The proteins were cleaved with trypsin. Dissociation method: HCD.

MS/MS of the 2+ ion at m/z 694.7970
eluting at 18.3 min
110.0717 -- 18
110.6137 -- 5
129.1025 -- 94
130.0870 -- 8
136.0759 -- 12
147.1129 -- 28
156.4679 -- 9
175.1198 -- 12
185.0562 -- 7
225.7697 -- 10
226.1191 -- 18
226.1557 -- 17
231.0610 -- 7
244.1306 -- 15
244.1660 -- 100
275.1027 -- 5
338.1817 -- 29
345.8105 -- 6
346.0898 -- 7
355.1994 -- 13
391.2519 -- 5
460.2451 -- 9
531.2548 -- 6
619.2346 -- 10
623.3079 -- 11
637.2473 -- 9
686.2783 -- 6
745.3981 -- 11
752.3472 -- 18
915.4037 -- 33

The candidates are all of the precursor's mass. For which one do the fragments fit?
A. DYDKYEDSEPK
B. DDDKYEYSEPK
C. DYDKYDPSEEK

B, DDDKYEYSEPK. b and y ions matched to peaks: 3 for A, 9 for B and 1 for C.

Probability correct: 99%
Labelled peaks:
147.1129  y1
244.1660  y2
460.2451  y4
623.3079  y5
752.3472  y6
915.4037  y7
231.0610  b2
346.0898  b3
637.2473  b5
129.1025  y1-H2O
130.0870  y1-NH3
226.1557  y2-H2O
355.1994  y3-H2O
619.2346  b5-H2O
686.2783  precursor-NH3++
244.1306  internal DK
136.0759  imm Y